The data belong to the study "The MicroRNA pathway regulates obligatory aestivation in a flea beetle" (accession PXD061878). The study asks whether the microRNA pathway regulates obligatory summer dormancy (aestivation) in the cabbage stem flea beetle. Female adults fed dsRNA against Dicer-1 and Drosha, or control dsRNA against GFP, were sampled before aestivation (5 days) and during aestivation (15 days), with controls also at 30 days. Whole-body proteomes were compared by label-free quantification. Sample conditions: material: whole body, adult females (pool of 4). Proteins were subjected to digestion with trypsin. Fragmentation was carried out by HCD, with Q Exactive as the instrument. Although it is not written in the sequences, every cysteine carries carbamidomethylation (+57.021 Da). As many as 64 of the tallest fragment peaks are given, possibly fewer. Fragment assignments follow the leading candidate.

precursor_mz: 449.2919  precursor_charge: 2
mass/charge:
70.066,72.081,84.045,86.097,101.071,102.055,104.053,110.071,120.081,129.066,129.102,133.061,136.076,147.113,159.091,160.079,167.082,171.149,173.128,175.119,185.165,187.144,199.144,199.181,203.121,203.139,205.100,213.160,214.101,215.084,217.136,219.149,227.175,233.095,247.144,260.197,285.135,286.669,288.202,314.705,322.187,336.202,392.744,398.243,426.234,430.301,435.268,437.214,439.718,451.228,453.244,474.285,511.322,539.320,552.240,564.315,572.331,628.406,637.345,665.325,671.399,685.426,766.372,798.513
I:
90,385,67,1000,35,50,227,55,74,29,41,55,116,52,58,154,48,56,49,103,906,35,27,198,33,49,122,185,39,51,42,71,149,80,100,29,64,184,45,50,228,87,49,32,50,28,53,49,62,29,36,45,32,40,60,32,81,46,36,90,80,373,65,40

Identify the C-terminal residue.
That is lysine (K).

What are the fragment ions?
y1 +K = 147.113 | y2 +L = 260.197 | y4 +GL = 430.301 | y6 +PT = 628.406 | y6²⁺ = 314.705 | y7 +G = 685.426 | y8 +I = 798.513 | b2 +VI = 213.160 | y1-H2O = 129.102 | a2 = 185.165 | internal-LL-CO = 199.181 | internal-LL = 227.175 | immonium P = 70.066 | immonium V = 72.081 | immonium L/I = 86.097

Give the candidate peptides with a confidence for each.
- VIGPTGLLK | very high

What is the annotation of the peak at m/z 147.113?
Assignment for m/z 147.113: y1, i.e. the last residue (K), charge 1+.

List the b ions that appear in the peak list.
b2.

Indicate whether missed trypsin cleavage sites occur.
Zero.